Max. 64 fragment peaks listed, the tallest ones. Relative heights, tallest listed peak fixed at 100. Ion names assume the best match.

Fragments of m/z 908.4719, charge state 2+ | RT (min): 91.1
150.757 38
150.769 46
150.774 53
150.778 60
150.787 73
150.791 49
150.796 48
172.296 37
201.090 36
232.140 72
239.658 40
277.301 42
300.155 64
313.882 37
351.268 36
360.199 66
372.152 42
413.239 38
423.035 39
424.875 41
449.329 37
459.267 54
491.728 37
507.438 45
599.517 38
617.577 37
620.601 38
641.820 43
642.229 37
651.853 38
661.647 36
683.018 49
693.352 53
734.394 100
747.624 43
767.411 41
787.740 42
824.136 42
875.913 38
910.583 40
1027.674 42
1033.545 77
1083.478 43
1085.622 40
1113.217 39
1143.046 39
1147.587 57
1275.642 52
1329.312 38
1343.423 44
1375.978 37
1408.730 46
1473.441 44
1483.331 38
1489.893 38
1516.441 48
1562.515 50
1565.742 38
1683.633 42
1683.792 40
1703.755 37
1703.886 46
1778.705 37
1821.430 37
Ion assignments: y2 +GR = 232.140, y3 +Q = 360.199, y4 +V = 459.267, y6 +FQ = 734.394, y9 +GEI = 1033.545, y10 +N = 1147.587, y11 +Q = 1275.642, b3 +ADL = 300.155, b4 +L = 413.239, y12-H2O++ = 693.352
Putative IDs:
- ADLLQQNGEIFQVQGR (high, 99%)
Molecular formula: C78H126N24O26; Calculated mass: 1814.9275 Da; Explained intensity: 22%; Bond coverage: 9 of 15; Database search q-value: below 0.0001; Neutral mass: 1814.929 Da; Residues whose order the peaks leave open: A1-L3, G8-I10, F11-Q12, G15-R16

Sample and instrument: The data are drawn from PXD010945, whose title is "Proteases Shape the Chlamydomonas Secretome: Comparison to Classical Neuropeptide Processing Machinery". The sample was taken from Chlamydomonas reinhardtii. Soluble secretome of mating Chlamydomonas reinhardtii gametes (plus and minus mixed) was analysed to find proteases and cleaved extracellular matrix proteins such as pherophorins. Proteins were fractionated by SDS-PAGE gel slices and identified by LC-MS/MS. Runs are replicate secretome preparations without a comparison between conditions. The sample: material: soluble secretome of mating gametes; extract: SDS-PAGE gel slice, tryptic digest. The protein sample was treated with trypsin for digestion. Instrument | Orbitrap Fusion.